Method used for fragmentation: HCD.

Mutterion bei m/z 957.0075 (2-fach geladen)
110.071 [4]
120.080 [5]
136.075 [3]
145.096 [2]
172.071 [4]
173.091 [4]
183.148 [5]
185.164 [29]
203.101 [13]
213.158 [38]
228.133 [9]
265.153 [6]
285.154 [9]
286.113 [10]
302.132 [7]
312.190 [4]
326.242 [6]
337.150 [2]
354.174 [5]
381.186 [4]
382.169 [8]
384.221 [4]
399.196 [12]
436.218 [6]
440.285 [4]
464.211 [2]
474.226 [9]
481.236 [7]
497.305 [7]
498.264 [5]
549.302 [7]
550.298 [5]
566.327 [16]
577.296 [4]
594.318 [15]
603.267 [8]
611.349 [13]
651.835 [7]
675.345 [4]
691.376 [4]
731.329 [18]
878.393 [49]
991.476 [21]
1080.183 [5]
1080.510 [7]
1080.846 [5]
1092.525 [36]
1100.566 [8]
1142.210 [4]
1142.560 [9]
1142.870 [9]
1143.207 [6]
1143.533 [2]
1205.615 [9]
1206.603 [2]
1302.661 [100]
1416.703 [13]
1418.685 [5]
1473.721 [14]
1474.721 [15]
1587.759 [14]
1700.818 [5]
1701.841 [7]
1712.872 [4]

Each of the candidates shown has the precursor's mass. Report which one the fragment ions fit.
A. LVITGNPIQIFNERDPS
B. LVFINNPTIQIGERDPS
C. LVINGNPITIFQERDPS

Chosen: C (LVINGNPITIFQERDPS). b and y ion matches: 6 for A, 4 for B and 18 for C.

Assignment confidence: 0.99
Labelled peaks: F immonium at 120.080, int(NG) at 172.071, a2 at 185.164, y2 at 203.101, b2 at 213.158, int(IN) at 228.133, int(ING) at 285.154, int(NGN) at 286.113, int(PIT) at 312.190, b3 at 326.242, int(VING) at 384.221, int(INGN) at 399.196, b4 at 440.285, y4 at 474.226, b5 at 497.305, b6-NH3 at 594.318, y5 at 603.267, b6 at 611.349, y11^2 at 651.835, b7-NH3 at 691.376, y6 at 731.329, y7 at 878.393, y8 at 991.476, y9 at 1092.525, y10 at 1205.615, y11 at 1302.661, y12 at 1416.703, y13 at 1473.721, y13 isotope at 1474.721, y14 at 1587.759